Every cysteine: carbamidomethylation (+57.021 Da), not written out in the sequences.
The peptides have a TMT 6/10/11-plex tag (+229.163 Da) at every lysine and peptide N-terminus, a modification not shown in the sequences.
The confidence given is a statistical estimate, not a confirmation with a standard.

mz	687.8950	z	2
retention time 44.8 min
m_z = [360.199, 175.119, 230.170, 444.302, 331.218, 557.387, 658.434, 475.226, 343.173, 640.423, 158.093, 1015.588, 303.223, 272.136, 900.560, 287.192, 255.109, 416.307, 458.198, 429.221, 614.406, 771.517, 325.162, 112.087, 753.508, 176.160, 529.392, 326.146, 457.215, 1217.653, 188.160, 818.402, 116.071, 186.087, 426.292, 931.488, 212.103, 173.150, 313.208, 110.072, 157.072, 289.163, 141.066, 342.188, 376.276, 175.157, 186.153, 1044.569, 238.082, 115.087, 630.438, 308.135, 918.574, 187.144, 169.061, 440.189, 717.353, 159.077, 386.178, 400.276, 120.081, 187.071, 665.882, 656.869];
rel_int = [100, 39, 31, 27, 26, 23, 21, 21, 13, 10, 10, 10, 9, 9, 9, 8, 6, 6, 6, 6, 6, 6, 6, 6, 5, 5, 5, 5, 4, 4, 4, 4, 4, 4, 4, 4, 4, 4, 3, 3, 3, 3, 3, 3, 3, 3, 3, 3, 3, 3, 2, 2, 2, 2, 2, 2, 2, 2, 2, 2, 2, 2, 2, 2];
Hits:
1) TLLTIEN(deam)ANR (0.99)
Intensity explained: 80% | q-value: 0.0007 | Source protein: Titin (Ttn, A2ASS6) | Protein positions: 28029-28038 | Protein's organism: Mus musculus | Observed mass: 1373.775 Da | Order taken from the database: none
Marked peaks: 112.087 imm. R-NH3, 158.093 y1-NH3, 159.077 int. N(deam)A-CO, 175.119 y1, 186.087 int. AN, 187.071 int. N(deam)A, 230.170 cleaved tag, 272.136 y2-NH3, 289.163 y2, 303.223 a1, 331.218 b1, 342.188 y3-H2O, 343.173 y3-NH3, 360.199 y3, 416.307 a2, 426.292 b2-H2O, 444.302 b2, 457.215 y4-H2O, 458.198 y4-NH3, 475.226 y4, 529.392 a3, 557.387 b3, 630.438 a4, 640.423 b4-H2O, 658.434 b4, 717.353 y6, 753.508 b5-H2O, 771.517 b5, 818.402 y7, 900.560 b6, 931.488 y8, 1015.588 b7, 1044.569 y9

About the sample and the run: organism=Mus musculus. Sample conditions: strain: C57BL/6 background; material: tibialis anterior muscle; health: mixed: healthy and Duchenne muscular dystrophy models; multiplexed genotypes: wild type, mdx, mdx52 (3 mice each); fraction: IEF fraction 28. Digestion: trypsin. The mass spectrometer used was Q Exactive, with HCD as the fragmentation method.